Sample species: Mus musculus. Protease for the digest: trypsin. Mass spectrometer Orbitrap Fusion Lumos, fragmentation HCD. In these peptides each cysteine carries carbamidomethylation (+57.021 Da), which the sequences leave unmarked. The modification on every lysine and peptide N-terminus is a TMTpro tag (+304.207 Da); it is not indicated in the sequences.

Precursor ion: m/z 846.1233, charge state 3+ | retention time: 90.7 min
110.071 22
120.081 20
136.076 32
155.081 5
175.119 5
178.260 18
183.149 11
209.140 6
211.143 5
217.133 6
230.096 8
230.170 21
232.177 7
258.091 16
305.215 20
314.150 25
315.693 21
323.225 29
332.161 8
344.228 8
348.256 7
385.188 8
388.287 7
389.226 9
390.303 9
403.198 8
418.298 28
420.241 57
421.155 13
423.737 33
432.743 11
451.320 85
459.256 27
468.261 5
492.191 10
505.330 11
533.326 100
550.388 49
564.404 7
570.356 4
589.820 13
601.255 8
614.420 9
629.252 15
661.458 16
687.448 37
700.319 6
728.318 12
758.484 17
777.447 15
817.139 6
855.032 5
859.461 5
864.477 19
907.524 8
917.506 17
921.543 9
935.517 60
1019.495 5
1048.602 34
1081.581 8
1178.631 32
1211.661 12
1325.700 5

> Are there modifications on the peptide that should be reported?
The answer is no.

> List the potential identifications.
DIPFSAIYFPCYAHVK (99%)

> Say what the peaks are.
533.33 → b2
451.32 → y1
935.52 → b6
420.24 → b1
550.39 → y2
687.45 → y3
1048.60 → b7
1178.63 → y7
136.08 → immonium Y
314.15 → PFS-H2O internal
110.07 → immonium H
305.22 → tag ion
120.08 → immonium F
864.48 → b5
917.51 → b6-H2O
758.48 → y4
258.09 → PC internal
629.25 → PCYAH internal
777.45 → b4
589.82 → y7++
421.16 → PCY internal
1211.66 → b8
728.32 → PCYAHV internal
505.33 → a2
183.15 → IP-CO internal
492.19 → PCYA internal
921.54 → y5
230.10 → PC-CO internal
907.52 → a6
403.20 → PFSA internal
332.16 → PFS internal
344.23 → y3++
1081.58 → y6
1325.70 → y8
211.14 → IP internal

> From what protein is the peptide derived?
Electrogenic aspartate/glutamate antiporter SLC25A13, mitochondrial (Slc25a13, Q9QXX4), residues 494 to 509.